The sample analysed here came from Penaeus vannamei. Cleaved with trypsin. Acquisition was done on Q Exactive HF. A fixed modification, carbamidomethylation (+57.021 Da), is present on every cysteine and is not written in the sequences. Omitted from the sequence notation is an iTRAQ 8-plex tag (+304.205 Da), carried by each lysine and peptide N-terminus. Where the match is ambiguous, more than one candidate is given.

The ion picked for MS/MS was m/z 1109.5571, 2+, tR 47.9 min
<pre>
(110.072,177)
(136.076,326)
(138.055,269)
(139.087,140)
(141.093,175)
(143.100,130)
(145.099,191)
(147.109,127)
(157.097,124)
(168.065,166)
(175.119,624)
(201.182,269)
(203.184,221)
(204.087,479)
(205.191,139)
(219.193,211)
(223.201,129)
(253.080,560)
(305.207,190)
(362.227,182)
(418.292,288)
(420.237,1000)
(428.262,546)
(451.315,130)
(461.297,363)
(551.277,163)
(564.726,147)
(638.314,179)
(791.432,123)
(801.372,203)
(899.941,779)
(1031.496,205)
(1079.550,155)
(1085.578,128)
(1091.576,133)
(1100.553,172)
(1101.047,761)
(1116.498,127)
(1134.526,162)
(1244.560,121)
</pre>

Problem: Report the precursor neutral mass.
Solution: Mass (neutral) 2217.100 Da, computed as (m/z − 1.00728) × 2.

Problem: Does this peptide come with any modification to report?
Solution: No, there is none to report.

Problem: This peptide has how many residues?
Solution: 15 residues.

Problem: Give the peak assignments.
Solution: 175.119 = y1, 428.262 = y4, 899.941 = y14 2+, 420.237 = b1, 551.277 = b2, 638.314 = b3, 801.372 = b4, 1116.498 = b6, 1244.560 = b7, 1085.578 = y9-NH3, 1100.553 = parent-H2O 2+, 1101.047 = parent-NH3 2+, 157.097 = internal GV, 136.076 = imm(Y)

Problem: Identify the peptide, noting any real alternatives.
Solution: DMSYWEQYINRPGVR
Estimated confidence: high, 99%

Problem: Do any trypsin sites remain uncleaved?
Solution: No.

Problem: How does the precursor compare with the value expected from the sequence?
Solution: That is an error of +2.4 ppm, since the calculated m/z is 1109.5545.